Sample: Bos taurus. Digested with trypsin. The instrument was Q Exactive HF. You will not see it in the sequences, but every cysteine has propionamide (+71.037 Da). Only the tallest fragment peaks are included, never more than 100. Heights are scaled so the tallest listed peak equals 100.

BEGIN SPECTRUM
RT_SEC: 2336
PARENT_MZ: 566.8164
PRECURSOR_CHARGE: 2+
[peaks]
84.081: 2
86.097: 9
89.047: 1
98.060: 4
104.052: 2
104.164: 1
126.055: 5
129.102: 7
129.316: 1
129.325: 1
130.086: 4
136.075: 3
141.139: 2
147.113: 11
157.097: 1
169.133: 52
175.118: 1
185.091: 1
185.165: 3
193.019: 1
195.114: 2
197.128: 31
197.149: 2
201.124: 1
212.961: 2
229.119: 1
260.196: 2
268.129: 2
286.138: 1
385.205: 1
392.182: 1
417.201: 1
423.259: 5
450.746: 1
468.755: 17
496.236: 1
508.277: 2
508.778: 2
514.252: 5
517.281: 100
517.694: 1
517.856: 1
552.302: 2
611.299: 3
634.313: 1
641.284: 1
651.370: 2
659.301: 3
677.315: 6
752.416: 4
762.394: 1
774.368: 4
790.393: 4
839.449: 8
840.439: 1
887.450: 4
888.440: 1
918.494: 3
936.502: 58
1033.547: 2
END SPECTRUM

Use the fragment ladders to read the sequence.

The uncharged mass of the precursor at m/z 566.8164 (2+) is 1131.618 Da.

y fragments, read from the C-terminus, starting with one water and one proton (19.018):
y1 147.113: +128.095 = K
y2 260.196: +113.083 = L/I
y3 423.259: +163.063 = Y
y4 552.302: +129.043 = E
y5 651.370: +99.068 = V
y6 752.416: +101.046 = T
y7 839.449: +87.033 = S
y8 936.502: +97.053 = P
y9 1033.547: +97.045 = P
Subtracting the last y ion from MH+: 99.08 = V

Match = VPPSTVEYLK, mass (calc.) = 1131.618 Da. Note that the steps do not separate L from I.

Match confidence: high
Peak assignments: 84.081 -> immonium K-17 | 86.097 -> immonium L/I | 129.102 -> y1-18 | 130.086 -> y1-17 | 136.075 -> immonium Y | 147.113 -> y1 | 157.097 -> PS-28 internal | 169.133 -> a2 | 185.091 -> PS internal | 195.114 -> PP internal | 197.128 -> b2 | 201.124 -> TV internal | 229.119 -> VE internal | 260.196 -> y2 | 268.129 -> PST-18 internal | 286.138 -> PST internal | 385.205 -> PSTV internal | 392.182 -> VEY internal | 423.259 -> y3 | 468.755 -> y8^2 | 508.277 -> y9-18^2 | 508.778 -> y9-18^2+i | 514.252 -> PSTVE internal | 517.281 -> y9^2 | 552.302 -> y4 | 611.299 -> PPSTVE internal | 651.370 -> y5 | 677.315 -> PSTVEY internal | 752.416 -> y6 | 839.449 -> y7 | 918.494 -> y8-18 | 936.502 -> y8 | 1033.547 -> y9